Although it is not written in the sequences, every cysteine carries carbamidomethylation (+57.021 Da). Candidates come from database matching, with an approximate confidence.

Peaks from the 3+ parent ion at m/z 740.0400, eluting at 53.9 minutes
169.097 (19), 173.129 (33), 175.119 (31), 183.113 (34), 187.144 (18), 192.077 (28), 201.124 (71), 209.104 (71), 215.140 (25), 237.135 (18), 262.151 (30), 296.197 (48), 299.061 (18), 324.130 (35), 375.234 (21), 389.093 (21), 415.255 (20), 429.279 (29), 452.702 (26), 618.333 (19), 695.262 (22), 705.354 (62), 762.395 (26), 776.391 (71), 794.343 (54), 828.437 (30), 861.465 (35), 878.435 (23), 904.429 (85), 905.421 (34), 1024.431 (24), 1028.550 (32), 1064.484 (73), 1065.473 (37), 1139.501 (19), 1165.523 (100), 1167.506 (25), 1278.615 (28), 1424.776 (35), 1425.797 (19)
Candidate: AHDAQGDVPVTVTVHDFPGKK (confidence 85%)
Formula: C98H152N28O31; Mass error: -8.9 ppm; Bond coverage: 7 of 20; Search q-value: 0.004; Source protein: Complement C3 (C3, P01024); Measured neutral mass: 2217.098 Da; Cleavage: one end was not made by the enzyme; Order not fixed by the main ion series: A1-H2, A4-D7, P9-V12, T13-V14, H15-F17, P18-K21
Annotated peaks:
- 209.104: b2
- 296.197: int. VPV
- 324.130: b3
- 429.279: y4
- 695.262: b7
- 794.343: b8
- 828.437: y7
- 1028.550: y9
- 1424.776: y13

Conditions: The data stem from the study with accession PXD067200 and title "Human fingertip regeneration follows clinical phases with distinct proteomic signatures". The biological source of the sample is Homo sapiens. Conditions of this sample: material: wound fluid; clinical group: fingertip amputation wound; treatment: silicone finger cap. The peptides come from proteins digested with trypsin. The instrument used was Q Exactive HF.